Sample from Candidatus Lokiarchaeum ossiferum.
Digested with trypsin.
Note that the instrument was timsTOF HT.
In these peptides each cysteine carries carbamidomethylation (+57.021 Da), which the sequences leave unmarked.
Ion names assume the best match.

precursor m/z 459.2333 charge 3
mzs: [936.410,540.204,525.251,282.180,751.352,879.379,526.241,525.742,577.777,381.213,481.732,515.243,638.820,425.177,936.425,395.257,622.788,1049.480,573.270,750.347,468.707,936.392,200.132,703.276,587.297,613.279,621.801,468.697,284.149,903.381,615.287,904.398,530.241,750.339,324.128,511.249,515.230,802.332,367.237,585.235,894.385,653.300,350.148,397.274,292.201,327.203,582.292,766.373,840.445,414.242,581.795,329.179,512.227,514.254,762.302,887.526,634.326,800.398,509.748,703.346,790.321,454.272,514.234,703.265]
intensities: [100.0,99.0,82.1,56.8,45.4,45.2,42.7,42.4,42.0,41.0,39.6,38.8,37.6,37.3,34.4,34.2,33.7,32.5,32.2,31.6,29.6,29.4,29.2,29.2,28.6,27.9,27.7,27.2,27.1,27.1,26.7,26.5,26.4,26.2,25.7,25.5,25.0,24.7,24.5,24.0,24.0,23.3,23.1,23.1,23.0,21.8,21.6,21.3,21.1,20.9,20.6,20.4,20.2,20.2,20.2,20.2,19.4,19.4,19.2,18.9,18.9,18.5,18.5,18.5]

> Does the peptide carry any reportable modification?
None to report.

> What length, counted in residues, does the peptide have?
Peptide length = 12 residues.

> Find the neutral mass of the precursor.
1374.678 Da, found by subtracting 1.00728 from the m/z and multiplying the difference by 3.

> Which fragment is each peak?
512.227  y4
613.279  y5
750.339  y6
879.379  y7
936.410  y8
468.707  y8++
1049.480  y9
525.251  y9++
581.795  y10++
638.820  y11++
327.203  b3
615.287  b11++
573.270  y10-NH3++
481.732  b9-NH3++
324.128  int. GEH
425.177  int. GEHT
582.292  y10++ M+1

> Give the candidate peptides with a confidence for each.
VNLIGEHTDYSK [high]

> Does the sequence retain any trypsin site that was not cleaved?
No missed cleavages.

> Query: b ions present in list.
b3 and b11.

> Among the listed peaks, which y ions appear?
y4, y5, y6, y7, y8, y9, y10 and y11.

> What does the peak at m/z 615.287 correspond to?
The peak at m/z 615.287 belongs to b11++, i.e. the first 11 residues (VNLIGEHTDYS), charge 2+.